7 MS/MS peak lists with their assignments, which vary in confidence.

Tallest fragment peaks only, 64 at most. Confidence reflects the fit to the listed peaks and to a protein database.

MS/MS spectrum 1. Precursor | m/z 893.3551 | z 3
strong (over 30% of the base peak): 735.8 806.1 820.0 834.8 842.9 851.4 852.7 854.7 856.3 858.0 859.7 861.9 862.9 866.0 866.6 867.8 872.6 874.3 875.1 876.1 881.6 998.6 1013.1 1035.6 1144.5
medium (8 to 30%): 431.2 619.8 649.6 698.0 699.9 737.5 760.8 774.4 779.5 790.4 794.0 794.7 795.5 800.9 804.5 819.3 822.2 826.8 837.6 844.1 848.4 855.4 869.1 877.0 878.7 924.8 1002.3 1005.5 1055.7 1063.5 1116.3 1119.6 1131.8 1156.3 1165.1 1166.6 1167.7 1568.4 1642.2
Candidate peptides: not identified

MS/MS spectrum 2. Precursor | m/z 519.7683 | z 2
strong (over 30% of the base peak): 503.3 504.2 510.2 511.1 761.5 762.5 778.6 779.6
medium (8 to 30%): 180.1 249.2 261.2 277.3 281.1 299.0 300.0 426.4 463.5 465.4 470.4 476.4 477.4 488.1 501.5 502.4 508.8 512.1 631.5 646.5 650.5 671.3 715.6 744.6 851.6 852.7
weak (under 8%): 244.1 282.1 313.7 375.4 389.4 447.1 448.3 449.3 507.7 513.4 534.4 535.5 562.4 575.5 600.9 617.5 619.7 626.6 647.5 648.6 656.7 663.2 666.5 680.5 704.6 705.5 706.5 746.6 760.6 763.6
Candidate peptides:
#1 LM(+15.99)FEIQNK, good, 85%
Mods: oxidation on M2
Chemical formula: C46H75N11O14S
Mass error: +0.5 ppm
Matched intensity: 34%
Residues whose order the peaks leave open: Q6-K8
Annotated peaks: 261.2 y2 or b2, 389.4 y3, 463.5 y7(2+), 502.4 y4, 511.1 parent-H2O(2+), 631.5 y5, 650.5 b5, 761.5 b6-NH3 or y6-NH3, 778.6 y6, 779.6 y6 iso1

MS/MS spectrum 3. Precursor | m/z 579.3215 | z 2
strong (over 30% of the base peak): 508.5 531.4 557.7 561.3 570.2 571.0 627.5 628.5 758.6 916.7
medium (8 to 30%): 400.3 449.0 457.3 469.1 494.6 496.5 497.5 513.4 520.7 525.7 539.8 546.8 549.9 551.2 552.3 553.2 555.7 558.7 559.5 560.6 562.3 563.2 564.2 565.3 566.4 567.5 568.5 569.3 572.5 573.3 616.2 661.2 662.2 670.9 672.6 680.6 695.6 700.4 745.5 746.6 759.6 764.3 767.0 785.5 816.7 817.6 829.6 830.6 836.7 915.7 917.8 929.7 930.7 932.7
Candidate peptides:
#1 AAVSAMPELLR, good, 85%
Mods: none
Chemical formula: C50H88N14O15S
Mass error: +0.9 ppm
Matched intensity: 30%
Residues whose order the peaks leave open: P7-R11
Annotated peaks: 400.3 b5, 508.5 y9(2+), 531.4 b6, 570.2 parent-H2O(2+), 627.5 y5, 758.6 y6, 759.6 y6 iso1, 829.6 y7, 916.7 y8, 917.8 y8 iso1

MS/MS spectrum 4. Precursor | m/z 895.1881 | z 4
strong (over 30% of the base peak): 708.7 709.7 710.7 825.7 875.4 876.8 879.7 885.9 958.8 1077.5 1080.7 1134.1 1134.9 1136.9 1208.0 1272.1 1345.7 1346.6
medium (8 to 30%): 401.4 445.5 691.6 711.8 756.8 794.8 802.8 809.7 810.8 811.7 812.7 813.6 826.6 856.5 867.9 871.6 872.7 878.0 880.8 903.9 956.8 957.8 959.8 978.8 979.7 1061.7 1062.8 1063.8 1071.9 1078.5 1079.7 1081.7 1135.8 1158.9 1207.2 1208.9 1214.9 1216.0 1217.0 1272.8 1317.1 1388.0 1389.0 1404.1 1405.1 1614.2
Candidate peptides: unassigned

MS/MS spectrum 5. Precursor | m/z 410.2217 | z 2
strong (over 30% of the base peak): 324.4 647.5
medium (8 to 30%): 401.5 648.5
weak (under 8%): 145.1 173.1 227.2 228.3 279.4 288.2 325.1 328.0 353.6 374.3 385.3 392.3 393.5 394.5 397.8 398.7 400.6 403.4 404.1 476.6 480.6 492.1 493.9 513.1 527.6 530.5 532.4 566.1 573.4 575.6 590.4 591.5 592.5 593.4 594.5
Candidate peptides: none found

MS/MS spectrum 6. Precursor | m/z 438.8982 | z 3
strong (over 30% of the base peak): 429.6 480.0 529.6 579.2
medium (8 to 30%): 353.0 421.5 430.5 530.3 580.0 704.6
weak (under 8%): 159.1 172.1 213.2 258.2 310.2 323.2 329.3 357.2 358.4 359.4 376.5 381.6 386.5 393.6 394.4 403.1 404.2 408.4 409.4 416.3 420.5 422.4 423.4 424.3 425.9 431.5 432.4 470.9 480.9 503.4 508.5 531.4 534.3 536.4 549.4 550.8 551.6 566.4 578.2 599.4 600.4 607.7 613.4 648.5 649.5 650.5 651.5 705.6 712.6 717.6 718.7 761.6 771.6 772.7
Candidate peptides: no confident match

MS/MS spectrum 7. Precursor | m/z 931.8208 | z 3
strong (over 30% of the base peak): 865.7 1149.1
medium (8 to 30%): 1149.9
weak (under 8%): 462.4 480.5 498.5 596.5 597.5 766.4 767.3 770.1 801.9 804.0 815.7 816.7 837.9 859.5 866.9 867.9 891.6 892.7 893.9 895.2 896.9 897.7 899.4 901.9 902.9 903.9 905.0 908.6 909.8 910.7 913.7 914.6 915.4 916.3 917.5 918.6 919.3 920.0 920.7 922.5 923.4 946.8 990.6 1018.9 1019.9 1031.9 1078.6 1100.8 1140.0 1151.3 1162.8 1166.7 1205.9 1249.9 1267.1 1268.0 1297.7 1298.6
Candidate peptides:
#1 SIPSLPYGSPGQAYVVFQKPEGVSTGK, tentative, 60%
Annotated peaks: 815.7 b8, 816.7 b8 iso1, 1018.9 y20(2+), 1149.1 y22(2+)

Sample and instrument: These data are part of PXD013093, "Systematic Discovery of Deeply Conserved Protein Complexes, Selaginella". Taxonomy: Selaginella moellendorffii. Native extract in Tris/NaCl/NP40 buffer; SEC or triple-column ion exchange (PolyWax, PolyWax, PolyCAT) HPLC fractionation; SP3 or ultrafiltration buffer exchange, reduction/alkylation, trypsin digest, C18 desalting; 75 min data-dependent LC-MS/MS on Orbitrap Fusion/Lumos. Digestion enzyme: trypsin. Analysis was carried out on Orbitrap Fusion Lumos. The fragment scans are low resolution (about ±0.5 m/z).